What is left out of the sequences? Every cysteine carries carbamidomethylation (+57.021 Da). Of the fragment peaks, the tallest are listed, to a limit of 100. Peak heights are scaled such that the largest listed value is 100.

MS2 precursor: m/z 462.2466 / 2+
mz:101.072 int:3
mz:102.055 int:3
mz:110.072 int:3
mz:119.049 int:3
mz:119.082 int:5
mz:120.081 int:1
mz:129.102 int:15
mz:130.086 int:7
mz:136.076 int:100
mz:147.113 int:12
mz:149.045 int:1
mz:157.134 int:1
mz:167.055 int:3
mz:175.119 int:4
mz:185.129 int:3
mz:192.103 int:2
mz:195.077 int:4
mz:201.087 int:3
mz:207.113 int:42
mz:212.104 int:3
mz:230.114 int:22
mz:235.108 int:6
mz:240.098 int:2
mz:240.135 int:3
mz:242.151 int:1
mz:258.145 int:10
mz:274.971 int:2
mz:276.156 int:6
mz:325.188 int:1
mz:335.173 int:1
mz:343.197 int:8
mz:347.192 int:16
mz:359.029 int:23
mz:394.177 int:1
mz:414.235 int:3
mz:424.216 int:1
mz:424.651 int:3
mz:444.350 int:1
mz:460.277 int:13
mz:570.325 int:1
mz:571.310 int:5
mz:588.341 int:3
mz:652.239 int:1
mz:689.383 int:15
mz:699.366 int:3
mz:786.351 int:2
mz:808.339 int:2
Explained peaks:
  101.072 imm Q
  102.055 imm E
  129.102 y1-H2O
  130.086 y1-NH3
  136.076 imm Y
  147.113 y1
  157.134 internal LA-CO
  185.129 internal LA
  201.087 internal AE
  207.113 a2
  212.104 internal TQ-H2O
  230.114 internal TQ
  235.108 b2
  242.151 internal QL
  258.145 y2-H2O
  276.156 y2
  325.188 internal TQL-H2O
  343.197 internal TQL
  347.192 y3
  414.235 internal TQLA
  460.277 y4
  570.325 y5-H2O
  571.310 y5-NH3
  588.341 y5
  689.383 y6
Potential peptides:
1. AYTQLAEK - firm
Modified residues: none
Formula: C41H66N10O14
Theoretical neutral mass: 922.4760 Da
Mass error: +2.9 ppm
Cleavages seen: 6 of 7
Measured neutral mass: 922.479 Da
Order taken from the database: A1-Y2

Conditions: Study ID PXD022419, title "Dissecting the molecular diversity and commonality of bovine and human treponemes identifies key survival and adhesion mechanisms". The digestion used trypsin. Note that the instrument was Q Exactive.